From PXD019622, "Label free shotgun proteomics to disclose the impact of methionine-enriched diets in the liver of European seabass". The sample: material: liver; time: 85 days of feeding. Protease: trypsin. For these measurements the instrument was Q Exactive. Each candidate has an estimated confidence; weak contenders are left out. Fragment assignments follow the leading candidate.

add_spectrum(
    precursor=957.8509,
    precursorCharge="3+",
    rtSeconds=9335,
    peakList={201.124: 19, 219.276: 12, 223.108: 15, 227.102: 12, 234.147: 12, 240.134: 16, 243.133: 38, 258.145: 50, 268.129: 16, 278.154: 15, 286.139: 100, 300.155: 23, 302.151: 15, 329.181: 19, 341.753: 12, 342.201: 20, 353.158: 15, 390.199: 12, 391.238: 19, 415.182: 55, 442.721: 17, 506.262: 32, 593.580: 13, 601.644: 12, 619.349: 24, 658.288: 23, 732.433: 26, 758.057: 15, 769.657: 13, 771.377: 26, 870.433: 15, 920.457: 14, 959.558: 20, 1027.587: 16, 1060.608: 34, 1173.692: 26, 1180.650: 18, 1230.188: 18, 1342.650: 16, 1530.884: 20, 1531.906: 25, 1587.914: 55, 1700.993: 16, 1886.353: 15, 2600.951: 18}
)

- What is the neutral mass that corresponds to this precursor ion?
  Take the m/z, subtract 1.00728, multiply what remains by 3, and you get 2870.531 Da.

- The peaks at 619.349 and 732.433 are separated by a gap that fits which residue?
  The gap equals 113.084 and corresponds to leucine or isoleucine (L/I), which has a residue mass of 113.084.

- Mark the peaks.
  286.14: b3, 1587.91: y14, 415.18: b4, 258.15: a3, 243.13: internal LE, 1060.61: y9, 506.26: y4, 732.43: y6, 1173.69: y10, 619.35: y5, 300.16: internal GLE, 1530.88: y13, 342.20: internal LEV, 959.56: y8, 329.18: internal LTN, 391.24: y3, 1700.99: y15, 268.13: b3-18, 353.16: internal TNH, 302.15: internal GPF, 278.15: y2

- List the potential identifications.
  DGLEVSFATNHLGPFLLTNLLLDLMK
Probability: 0.99

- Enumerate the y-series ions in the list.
  y2, y3, y4, y5, y6, y8, y9, y10, y13, y14 and y15.

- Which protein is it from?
  Zgc:64106 (zgc:64106, A0A8P4GEM3), residues 162 to 187 (shared; other genes: 1).

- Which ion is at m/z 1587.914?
  The peak at m/z 1587.914 is assigned to y14, which represents the last 14 residues (GPFLLTNLLLDLMK), charge 1+.